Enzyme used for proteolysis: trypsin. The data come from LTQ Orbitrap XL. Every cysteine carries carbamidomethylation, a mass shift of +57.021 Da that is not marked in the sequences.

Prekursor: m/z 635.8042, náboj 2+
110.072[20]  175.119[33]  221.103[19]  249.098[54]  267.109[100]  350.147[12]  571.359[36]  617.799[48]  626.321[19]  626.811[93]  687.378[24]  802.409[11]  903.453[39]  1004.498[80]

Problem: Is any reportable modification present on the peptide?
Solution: Nope.

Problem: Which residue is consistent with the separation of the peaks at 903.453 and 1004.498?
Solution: It works out to 101.045, which fits threonine (T) (residue mass 101.048).

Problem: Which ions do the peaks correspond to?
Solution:
175.119,y1
687.378,y6
802.409,y7
903.453,y8
1004.498,y9
267.109,b2
249.098,b2-H2O
350.147,b3-H2O
110.072,H immonium

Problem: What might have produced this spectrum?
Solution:
#1 EHTTDAAELQR [very high]

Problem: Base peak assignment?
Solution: For m/z 267.109, the assignment is b2: the first 2 residues (EH), charge 1+.

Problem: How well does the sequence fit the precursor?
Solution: Taking 635.8047 as the calculated m/z, the error equals -0.9 ppm.

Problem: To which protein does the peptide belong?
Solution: Epimerase (PP_5529, A0A140FW83), residues 10 to 20.